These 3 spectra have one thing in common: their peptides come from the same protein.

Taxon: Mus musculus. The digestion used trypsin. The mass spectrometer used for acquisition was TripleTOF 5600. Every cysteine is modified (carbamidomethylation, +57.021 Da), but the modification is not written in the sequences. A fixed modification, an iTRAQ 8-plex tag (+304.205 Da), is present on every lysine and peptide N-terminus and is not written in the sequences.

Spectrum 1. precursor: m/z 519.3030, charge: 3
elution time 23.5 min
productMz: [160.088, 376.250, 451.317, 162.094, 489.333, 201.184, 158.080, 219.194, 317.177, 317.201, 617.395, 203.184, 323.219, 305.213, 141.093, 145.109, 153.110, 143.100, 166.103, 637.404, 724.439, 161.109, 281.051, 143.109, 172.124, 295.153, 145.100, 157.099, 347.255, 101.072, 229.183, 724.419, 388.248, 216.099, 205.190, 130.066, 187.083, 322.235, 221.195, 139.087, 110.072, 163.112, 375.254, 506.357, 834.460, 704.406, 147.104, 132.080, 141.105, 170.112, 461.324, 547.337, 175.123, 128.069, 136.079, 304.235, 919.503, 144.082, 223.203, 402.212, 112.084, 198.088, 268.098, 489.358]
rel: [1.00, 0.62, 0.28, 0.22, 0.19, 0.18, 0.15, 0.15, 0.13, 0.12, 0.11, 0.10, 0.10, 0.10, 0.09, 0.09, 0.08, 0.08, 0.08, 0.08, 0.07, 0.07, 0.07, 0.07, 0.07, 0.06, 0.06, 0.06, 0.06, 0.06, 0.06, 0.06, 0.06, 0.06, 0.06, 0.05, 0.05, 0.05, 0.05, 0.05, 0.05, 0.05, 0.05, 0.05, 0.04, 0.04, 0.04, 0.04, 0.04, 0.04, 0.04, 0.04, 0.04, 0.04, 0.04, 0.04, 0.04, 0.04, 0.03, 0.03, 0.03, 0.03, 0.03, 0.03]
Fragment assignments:
b1	376.250
y1	451.317
b2	489.333
b3	617.395
cleaved tag	305.213
y2	637.404
y3	724.439
immonium Q	101.072
b6	919.503
Matches:
* ALQSQSWK (almost certain)

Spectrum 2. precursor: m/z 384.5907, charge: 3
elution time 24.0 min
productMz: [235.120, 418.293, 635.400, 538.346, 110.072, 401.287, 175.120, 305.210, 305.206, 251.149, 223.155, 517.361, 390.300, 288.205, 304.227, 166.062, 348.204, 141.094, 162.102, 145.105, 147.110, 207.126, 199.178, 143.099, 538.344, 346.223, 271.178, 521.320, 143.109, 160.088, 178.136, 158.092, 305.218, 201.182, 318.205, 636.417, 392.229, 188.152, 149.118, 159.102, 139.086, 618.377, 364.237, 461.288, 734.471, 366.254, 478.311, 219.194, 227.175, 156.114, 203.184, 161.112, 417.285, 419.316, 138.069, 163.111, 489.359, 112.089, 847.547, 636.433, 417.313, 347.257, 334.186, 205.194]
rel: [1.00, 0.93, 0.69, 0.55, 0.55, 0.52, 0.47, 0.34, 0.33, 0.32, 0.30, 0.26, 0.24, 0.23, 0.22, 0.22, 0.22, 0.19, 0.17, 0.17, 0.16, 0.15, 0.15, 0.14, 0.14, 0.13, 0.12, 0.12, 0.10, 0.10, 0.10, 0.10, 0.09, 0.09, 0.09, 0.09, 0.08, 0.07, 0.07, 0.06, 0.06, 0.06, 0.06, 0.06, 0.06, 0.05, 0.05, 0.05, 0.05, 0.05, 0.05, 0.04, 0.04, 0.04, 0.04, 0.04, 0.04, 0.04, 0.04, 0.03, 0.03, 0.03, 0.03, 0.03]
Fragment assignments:
int PH	235.120
b1	418.293
y5	635.400
y4	538.346
immonium H	110.072
y3	401.287
y1	175.120
int HL	251.149
int HL-CO	223.155
b2	517.361
a1	390.300
y2	288.205
int PHL	348.204
int PH-CO	207.126
y2-NH3	271.178
y4-NH3	521.320
y1-NH3	158.092
y5²⁺	318.205
y5-NH3	618.377
int HLL	364.237
int PHLL	461.288
y6	734.471
int LL	227.175
int VPH	334.186
Matches:
* IVPHLLR (almost certain)

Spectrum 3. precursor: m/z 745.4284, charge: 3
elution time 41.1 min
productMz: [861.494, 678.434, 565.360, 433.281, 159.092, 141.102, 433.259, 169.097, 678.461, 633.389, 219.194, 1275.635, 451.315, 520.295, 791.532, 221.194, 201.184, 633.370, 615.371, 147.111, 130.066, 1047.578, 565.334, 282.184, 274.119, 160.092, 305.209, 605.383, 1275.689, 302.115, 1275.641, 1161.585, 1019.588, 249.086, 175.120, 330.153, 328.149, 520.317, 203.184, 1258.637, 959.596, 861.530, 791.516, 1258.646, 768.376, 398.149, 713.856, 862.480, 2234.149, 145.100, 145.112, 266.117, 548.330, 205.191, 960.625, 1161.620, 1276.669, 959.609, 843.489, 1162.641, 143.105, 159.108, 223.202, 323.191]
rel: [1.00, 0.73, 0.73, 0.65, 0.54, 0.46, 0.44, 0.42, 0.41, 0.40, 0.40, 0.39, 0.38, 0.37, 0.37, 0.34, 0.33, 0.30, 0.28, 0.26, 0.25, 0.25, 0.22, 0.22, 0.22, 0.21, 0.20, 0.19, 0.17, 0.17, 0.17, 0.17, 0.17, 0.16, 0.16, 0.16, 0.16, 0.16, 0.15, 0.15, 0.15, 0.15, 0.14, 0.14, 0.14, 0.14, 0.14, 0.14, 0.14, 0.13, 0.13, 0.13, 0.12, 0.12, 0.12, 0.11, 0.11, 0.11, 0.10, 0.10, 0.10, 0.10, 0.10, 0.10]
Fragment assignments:
b5	861.494
y3	678.434
y2	565.360
immonium W	159.092
b3	633.389
y1	451.315
b2	520.295
y4	791.532
b3-H2O	615.371
b6	1047.578
cleaved tag	305.209
a3	605.383
b8	1275.641
b8-NH3	1258.637
y2-NH3	548.330
b7	1161.620
y6	959.609
b5-H2O	843.489
Matches:
* QSLIDWNNPAIINK (almost certain)

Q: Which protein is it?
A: Proteasome adapter and scaffold protein ECM29 (Ecpas, Q6PDI5).